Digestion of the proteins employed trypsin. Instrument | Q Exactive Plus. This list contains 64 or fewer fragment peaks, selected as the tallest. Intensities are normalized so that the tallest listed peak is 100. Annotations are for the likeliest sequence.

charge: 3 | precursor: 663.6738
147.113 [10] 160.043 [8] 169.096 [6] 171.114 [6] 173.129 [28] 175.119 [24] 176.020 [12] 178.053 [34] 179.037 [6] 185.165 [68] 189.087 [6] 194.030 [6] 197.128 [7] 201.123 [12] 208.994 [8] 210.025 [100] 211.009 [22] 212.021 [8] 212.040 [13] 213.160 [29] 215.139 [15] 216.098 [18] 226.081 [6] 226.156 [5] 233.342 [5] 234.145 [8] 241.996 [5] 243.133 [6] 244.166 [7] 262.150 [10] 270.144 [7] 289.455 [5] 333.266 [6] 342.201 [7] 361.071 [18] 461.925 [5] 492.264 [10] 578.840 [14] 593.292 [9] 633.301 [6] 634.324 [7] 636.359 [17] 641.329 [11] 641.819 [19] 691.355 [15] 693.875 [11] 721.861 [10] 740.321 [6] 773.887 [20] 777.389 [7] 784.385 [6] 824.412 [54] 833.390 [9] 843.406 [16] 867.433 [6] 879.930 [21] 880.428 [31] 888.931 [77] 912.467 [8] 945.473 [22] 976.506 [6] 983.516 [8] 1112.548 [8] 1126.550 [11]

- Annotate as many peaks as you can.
  175.119 (y1) | 578.840 (y9(2+)) | 636.359 (y10(2+)) | 693.875 (y11(2+)) | 773.887 (y12(2+)) | 824.412 (y13(2+)) | 888.931 (y14(2+)) | 945.473 (y15(2+)) | 213.160 (b2) | 342.201 (b3) | 879.930 (y14-H2O(2+)) | 880.428 (y14-NH3(2+)) | 185.165 (a2)

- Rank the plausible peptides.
  - VLETC[Carbamidomethyl]DDQQRELILTR | 0.99